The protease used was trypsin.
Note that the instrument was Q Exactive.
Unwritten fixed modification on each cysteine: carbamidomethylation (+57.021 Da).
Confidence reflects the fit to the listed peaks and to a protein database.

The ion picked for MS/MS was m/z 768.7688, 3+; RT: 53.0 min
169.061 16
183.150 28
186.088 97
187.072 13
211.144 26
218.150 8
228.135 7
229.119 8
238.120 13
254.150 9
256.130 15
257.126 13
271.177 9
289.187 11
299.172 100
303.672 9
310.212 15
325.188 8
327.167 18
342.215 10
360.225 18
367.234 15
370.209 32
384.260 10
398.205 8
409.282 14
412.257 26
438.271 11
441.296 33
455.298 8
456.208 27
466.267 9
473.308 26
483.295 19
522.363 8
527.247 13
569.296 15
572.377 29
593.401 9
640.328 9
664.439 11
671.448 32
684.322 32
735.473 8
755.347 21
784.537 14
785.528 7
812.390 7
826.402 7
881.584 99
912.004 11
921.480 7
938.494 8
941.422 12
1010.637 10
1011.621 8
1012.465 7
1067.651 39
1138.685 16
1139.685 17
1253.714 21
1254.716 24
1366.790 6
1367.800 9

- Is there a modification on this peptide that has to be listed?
  Nope.

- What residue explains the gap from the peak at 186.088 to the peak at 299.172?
  The gap comes to 113.084. The residue that fits is leucine or isoleucine (L/I), residue mass 113.084.

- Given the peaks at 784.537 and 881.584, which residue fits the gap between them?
  That is a gap of 97.047, so it matches proline (P) (residue mass 97.053).

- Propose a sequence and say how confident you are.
  - ANLIAPSAAELDAGEPLVVLAAAK (confidence 99%)

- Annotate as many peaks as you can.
  169.061 -> b2-NH3 | 183.150 -> int. PL-CO | 186.088 -> b2 | 187.072 -> int. DA | 211.144 -> int. PL | 218.150 -> y2 | 228.135 -> int. NL | 229.119 -> int. LD | 238.120 -> int. APS-H2O | 256.130 -> int. APS | 271.177 -> a3 | 289.187 -> y3 | 299.172 -> b3 | 310.212 -> int. PLV | 327.167 -> int. APSA | 342.215 -> y4-H2O | 360.225 -> y4 | 384.260 -> y8-NH3²⁺ | 409.282 -> int. PLVV | 412.257 -> b4 | 441.296 -> y9²⁺ | 455.298 -> a5 | 456.208 -> int. PSAAE | 466.267 -> b5-NH3 | 473.308 -> y5 | 483.295 -> b5 | 522.363 -> int. PLVVL | 569.296 -> int. PSAAEL | 572.377 -> y6 | 593.401 -> int. PLVVLA | 671.448 -> y7 | 784.537 -> y8 | 881.584 -> y9 | 938.494 -> b10 | 1067.651 -> y11 | 1138.685 -> y12 | 1139.685 -> y12 13C | 1253.714 -> y13 | 1254.716 -> y13 13C | 1366.790 -> y14 | 1367.800 -> y14 13C

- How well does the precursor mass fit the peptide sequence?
  We calculate m/z 768.7652, so the error is +4.7 ppm.

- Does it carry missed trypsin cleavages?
  No missed sites.

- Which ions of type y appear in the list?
  y2, y3, y4, y5, y6, y7, y8, y9, y11, y12, y13 and y14.